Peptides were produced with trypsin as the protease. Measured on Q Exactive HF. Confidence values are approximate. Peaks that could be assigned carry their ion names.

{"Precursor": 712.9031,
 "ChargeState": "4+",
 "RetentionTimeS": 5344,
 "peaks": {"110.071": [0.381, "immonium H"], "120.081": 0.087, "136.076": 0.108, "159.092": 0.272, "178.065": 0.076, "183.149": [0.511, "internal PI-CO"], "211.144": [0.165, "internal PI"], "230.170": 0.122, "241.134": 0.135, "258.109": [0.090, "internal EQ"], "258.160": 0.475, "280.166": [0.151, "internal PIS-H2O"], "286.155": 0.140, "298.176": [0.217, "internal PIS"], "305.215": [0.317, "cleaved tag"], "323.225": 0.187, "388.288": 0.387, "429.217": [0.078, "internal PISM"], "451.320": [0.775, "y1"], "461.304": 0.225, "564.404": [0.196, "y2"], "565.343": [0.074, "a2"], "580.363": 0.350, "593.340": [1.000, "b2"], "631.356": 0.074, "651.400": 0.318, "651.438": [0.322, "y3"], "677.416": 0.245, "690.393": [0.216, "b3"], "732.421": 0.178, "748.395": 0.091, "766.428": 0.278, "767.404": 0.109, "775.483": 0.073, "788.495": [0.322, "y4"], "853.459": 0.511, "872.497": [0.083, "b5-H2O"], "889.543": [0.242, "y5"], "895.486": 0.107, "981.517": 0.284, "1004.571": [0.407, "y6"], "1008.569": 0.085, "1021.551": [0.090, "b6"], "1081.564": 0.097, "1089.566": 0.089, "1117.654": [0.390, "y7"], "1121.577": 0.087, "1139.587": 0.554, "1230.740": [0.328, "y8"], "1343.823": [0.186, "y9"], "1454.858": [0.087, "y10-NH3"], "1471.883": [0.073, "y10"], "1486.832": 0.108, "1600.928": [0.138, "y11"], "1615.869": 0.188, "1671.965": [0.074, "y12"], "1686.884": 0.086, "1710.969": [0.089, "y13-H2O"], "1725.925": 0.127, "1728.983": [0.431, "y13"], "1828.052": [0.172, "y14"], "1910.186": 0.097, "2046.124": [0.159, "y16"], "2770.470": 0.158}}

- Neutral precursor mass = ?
  The expression (m/z − 1.00728) × 4 evaluates to 2847.583 Da.

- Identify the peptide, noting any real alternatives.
  1. C[+57.0215]K[+304.2071]PISMVGAEQLLLDTHSLK[+304.2071], probability 99%

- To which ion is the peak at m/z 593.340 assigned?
  The peak at m/z 593.340 is b2: the first 2 residues (CK), charge 1+.

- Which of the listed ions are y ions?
  y1, y2, y3, y4, y5, y6, y7, y8, y9, y10, y11, y12, y13, y14 and y16.

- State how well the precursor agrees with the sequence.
  The calculated m/z comes out at 712.9035, for an error of -0.5 ppm.

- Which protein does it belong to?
  Vacuolar protein sorting-associated protein 53 homolog (Vps53, A6HGU5), residues 685 to 704 (not unique: other genes encoding it, 1).